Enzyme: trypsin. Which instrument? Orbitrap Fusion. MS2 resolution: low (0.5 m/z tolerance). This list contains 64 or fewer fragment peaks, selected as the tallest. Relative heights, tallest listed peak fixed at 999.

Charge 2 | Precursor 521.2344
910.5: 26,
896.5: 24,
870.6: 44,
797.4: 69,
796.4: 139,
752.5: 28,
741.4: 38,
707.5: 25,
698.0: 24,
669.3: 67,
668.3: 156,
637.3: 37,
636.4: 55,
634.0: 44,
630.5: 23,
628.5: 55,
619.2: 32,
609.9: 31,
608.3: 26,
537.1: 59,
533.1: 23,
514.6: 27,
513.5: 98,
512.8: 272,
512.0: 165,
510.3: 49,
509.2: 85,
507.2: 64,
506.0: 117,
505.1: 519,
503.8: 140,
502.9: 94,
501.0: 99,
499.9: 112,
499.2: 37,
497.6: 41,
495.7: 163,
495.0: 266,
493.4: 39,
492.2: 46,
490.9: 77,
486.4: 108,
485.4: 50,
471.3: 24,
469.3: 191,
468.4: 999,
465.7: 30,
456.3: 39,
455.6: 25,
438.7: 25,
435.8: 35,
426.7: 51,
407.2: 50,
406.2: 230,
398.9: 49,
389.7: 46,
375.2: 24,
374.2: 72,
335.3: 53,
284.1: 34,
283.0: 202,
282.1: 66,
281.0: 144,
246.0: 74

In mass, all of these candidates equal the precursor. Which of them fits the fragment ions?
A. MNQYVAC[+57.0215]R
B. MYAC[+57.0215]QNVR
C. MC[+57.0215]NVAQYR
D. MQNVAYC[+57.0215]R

Option A, MNQYVAC[+57.0215]R.

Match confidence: 99%
Annotation: 246.0 -> b_2+; 374.2 -> b_3+; 375.2 -> b_3+ isotope; 406.2 -> y_3+; 407.2 -> y_3+ isotope; 505.1 -> y_4+; 506.0 -> y_4+ isotope; 509.2 -> a_4+; 512.0 -> precursor-H2O++; 619.2 -> b_5-NH3+; 636.4 -> b_5+; 668.3 -> y_5+; 669.3 -> y_5+ isotope; 796.4 -> y_6+; 797.4 -> y_6+ isotope; 910.5 -> y_7+